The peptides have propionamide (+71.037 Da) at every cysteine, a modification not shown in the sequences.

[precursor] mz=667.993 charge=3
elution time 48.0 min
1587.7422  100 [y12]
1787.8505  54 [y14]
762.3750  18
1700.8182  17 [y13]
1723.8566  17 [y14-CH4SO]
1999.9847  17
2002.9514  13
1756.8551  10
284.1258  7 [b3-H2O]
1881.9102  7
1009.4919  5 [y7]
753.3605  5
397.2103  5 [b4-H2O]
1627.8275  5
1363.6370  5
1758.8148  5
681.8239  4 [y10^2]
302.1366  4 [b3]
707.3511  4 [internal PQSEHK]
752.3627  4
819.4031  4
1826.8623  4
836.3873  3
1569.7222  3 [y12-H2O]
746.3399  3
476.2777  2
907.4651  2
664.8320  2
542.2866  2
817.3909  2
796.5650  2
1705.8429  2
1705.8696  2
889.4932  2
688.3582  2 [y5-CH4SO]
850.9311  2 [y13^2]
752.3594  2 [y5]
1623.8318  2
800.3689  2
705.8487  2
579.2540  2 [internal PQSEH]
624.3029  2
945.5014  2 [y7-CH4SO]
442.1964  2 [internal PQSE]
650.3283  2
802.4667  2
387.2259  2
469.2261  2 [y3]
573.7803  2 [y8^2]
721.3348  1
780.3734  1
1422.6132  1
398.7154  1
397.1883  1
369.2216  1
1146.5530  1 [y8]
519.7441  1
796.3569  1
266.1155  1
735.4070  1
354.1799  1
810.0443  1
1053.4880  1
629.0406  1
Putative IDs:
1. DVSLPQSEHKEPWFM[Oxidation]R - secure
Theoretical neutral mass: 2000.9414 Da; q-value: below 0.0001; Protein match: Ganglioside-induced differentiation-associated protein 1-like 1 (GDAP1L1, Q96MZ0); Location: 76-91; Protein's organism: Homo sapiens; Observed mass: 2000.957 Da

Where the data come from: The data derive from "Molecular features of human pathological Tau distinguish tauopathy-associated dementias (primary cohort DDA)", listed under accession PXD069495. Species sampled: Homo sapiens. Experimental condition: material: cerebral cortex; clinical group: chronic traumatic encephalopathy; extract: sarkosyl-insoluble fraction. For digestion, trypsin was used. Source instrument: timsTOF Pro.